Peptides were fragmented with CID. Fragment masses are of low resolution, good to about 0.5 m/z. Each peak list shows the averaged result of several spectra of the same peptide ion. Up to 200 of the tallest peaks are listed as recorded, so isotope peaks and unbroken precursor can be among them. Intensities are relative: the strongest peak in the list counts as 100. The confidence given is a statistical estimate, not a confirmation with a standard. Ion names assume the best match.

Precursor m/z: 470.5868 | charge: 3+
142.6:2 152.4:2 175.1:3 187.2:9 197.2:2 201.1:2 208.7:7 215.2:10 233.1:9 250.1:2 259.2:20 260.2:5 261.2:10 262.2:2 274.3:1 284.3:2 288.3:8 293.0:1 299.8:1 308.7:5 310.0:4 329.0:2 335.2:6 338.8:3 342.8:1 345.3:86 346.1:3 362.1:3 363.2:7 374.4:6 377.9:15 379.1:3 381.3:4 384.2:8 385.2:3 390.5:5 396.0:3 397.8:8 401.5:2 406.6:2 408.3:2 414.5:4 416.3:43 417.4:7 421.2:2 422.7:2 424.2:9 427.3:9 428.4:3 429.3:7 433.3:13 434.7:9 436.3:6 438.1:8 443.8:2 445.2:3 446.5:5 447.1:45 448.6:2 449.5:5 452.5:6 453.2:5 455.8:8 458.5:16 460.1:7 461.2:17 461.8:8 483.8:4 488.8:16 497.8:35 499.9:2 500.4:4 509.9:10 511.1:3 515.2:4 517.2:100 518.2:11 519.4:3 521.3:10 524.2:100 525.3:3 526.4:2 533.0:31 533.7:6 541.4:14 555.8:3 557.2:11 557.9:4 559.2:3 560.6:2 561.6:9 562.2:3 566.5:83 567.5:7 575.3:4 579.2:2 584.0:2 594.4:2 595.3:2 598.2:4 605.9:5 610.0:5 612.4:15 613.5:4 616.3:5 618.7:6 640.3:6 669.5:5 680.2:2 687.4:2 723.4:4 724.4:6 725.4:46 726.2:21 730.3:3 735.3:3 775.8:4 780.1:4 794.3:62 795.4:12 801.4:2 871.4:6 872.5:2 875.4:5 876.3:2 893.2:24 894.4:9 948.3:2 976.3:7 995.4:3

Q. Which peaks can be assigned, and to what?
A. 175.1 (y1) | 233.1 (a2) | 259.2 (y5(2+)) | 261.2 (b2) | 288.3 (y2) | 345.3 (y3) | 416.3 (y4) | 417.4 (y4 isotope) | 447.1 (b8(2+)) | 488.8 (b9-18(2+)) | 497.8 (b9(2+)) | 509.9 (y10-18(2+)) | 517.2 (y5) | 518.2 (y5 isotope) | 521.3 (b4) | 524.2 (b10-18(2+)) | 533.0 (b10(2+)) | 561.6 (b11(2+)) | 566.5 (y11-18(2+)) | 616.3 (y6) | 687.4 (y7) | 723.4 (b6) | 794.3 (b7) | 795.4 (b7 isotope)

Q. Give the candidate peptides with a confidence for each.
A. LFLM[Oxidation]SDAVTAGLR (prob. 0.99)

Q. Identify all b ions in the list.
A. b2, b4, b6, b7, b8, b9, b10 and b11.

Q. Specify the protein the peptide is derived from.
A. Protein YchN (ychN, P0AB52), residues 39 to 51.